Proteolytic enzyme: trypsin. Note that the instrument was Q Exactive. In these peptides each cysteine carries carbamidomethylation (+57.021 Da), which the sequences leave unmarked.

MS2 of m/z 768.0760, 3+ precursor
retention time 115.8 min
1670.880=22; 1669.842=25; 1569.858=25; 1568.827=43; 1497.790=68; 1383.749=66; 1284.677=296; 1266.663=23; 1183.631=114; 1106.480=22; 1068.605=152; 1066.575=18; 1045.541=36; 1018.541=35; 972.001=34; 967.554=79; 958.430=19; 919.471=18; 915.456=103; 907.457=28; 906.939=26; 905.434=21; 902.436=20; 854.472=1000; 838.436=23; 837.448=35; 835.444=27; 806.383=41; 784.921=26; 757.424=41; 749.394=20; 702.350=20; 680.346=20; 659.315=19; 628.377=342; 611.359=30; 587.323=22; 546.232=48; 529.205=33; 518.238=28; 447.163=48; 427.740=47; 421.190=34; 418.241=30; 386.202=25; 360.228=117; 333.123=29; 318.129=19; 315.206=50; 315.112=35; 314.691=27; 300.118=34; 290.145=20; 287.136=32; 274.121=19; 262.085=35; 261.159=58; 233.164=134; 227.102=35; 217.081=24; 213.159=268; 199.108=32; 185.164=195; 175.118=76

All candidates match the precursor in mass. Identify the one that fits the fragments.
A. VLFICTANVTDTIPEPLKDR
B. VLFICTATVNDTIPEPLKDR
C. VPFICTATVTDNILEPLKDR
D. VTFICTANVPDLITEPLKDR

Option: A; peptide: VLFICTANVTDTIPEPLKDR. Ion types: b and y; matched: 25 for A, 21 for B, 6 for C and 6 for D.

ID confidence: 99%
Marked peaks: 175.118 y1 +R, 290.145 y2 +D, 418.241 y3 +K, 628.377 y5 +PL, 314.691 y5²⁺, 757.424 y6 +E, 854.472 y7 +P, 427.740 y7²⁺, 967.554 y8 +I, 1068.605 y9 +T, 1183.631 y10 +D, 1284.677 y11 +T, 1383.749 y12 +V, 1497.790 y13 +N, 749.394 y13²⁺, 1568.827 y14 +A, 784.921 y14²⁺, 835.444 y15²⁺ +T, 915.456 y16²⁺ +C, 972.001 y17²⁺ +I, 1045.541 y18²⁺ +F, 213.159 b2 +VL, 360.228 b3 +F, 919.471 b8, 1018.541 b9 +V, 837.448 y7-NH3, 1266.663 y11-H2O, 906.939 y16-NH3²⁺, 902.436 b8-NH3, 185.164 a2, 199.108 PE-CO internal, 217.081 TD internal, 227.102 PE internal, 233.164 LF-CO internal, 261.159 LF internal, 262.085 CT internal, 274.121 IC internal, 287.136 TAN internal, 300.118 TDT-H2O internal, 315.112 CTA-H2O internal, 318.129 TDT internal, 333.123 CTA internal, 386.202 TANV internal, 421.190 FIC internal, 447.163 CTAN internal